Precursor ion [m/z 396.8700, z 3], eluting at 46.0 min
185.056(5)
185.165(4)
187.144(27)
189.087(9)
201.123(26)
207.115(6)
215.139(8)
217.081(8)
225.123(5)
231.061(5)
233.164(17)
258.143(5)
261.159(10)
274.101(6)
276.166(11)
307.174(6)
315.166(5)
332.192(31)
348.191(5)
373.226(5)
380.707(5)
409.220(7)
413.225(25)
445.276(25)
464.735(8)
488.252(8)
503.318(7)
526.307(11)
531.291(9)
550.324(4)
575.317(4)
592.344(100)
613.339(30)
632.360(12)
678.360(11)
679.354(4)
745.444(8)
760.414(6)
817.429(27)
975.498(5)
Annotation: 276.166: y2 +TR, 413.225: y3 +H, 207.115: y3^2+, 526.307: y4 +I, 613.339: y5 +S, 307.174: y5^2+, 760.414: y6 +F, 380.707: y6^2+, 817.429: y7 +G, 409.220: y7^2+, 464.735: y8-H2O^2+, 225.123: b2-H2O, 215.139: a2, 274.101: int. SEG, 348.191: int. FSI
Sequence: [+42.0106]-LSEGFSIHTR - 99%
Modifications: acetylation on the N-terminus; Formula: C52H81N15O17; Share of listed intensity explained: 32%; Protein: Proteasome subunit beta type-1 (PSMB1, P20618); Species: Homo sapiens; Measured neutral mass: 1187.588 Da; Stretches of unproven order: L1-E3, T9-R10

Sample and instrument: Origin (species): Homo sapiens. Conditions of this sample: material: exosomes (extracellular vesicles) from AML blasts; clinical group: acute myeloid leukemia; method: LC-MS/MS, Q Exactive. Digestion of the proteins employed trypsin. Acquired with HCD fragmentation.